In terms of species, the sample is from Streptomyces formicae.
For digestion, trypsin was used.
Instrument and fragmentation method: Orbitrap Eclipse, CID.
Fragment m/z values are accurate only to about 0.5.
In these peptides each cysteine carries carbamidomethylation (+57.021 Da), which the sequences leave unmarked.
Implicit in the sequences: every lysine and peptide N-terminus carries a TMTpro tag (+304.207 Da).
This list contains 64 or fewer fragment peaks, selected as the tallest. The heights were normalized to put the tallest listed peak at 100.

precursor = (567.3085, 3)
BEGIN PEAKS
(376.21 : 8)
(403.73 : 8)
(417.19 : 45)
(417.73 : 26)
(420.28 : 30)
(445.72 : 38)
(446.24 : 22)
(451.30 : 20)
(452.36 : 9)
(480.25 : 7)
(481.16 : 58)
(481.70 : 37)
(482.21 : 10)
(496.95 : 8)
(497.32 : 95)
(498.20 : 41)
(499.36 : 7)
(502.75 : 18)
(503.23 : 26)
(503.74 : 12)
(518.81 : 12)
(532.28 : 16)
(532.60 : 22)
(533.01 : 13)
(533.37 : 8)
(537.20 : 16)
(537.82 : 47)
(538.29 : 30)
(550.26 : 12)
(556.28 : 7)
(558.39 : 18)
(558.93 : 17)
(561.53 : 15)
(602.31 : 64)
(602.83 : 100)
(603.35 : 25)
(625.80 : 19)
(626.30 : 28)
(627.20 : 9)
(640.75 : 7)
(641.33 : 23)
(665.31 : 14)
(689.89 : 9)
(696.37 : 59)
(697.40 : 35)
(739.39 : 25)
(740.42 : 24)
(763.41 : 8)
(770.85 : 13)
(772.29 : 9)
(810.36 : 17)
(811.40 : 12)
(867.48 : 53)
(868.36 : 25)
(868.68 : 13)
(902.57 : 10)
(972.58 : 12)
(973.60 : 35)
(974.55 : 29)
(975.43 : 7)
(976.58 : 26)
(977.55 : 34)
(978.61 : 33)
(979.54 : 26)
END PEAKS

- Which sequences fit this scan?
  DIYHGALEPGPAR (near certain)

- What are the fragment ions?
  b(4) 2+: 417.19
b(1): 420.28
b(5) 2+: 445.72
y(5)-NH3: 480.25
b(6) 2+: 481.16
y(5): 497.32
y(5) isotope: 498.20
y(10) 2+: 503.23
b(2): 533.37
b(7) 2+: 537.82
p-H2O 3+: 561.53
b(8) 2+: 602.31
y(6): 626.30
y(6) isotope: 627.20
y(12) 2+: 641.33
b(3): 696.37
b(3) isotope: 697.40
y(7): 739.39
b(12) 2+: 763.41
y(8): 810.36
y(9): 867.48
y(9) isotope: 868.36

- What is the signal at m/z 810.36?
  m/z 810.36 is y(8): the last 8 residues (ALEPGPAR), charge 1+.

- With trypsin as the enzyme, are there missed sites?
  None present.